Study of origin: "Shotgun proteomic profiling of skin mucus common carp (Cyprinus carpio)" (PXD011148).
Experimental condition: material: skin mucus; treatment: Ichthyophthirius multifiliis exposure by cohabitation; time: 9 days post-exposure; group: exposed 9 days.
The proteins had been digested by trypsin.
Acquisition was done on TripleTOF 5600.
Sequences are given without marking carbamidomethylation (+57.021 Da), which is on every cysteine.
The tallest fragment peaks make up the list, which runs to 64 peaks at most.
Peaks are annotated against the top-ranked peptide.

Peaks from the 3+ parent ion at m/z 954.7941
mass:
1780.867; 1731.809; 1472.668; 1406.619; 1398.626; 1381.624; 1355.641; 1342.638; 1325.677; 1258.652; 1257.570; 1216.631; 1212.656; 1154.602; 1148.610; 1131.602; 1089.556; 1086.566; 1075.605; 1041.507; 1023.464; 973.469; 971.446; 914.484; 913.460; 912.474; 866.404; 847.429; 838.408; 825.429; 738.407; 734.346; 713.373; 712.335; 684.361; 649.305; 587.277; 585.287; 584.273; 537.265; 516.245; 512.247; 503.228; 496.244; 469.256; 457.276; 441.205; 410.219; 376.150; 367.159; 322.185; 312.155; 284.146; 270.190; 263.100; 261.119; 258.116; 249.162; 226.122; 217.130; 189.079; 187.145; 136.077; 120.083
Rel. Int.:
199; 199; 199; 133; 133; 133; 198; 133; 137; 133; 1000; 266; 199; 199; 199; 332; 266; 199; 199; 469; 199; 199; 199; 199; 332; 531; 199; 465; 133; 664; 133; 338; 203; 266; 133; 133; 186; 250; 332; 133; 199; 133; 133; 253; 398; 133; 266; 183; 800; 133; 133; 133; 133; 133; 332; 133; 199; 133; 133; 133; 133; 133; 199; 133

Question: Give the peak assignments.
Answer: y2 +FR (322.185), y3 +F (469.256), y4 +D (584.273), y5 +Q (712.335), y6 +I (825.429), y7 +S (912.474), y8 +E (1041.507), y10 +SE (1257.570), y14 (1731.809), y14++ (866.404), b5 (516.245), b6 +A (587.277), b7 +F (734.346), b8 +L (847.429), b11 +GNL (1131.602), y8-H2O++ (512.247), y16-NH3++ (971.446), int(PYD) (376.150), imm. F (120.083), imm. Y (136.077)

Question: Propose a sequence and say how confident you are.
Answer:
#1 GPPYTAFLGNLPYDVSEESIQDFFR	0.99

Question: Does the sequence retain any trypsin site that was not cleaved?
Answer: No missed cleavages.

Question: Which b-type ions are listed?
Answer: b5, b6, b7, b8 and b11.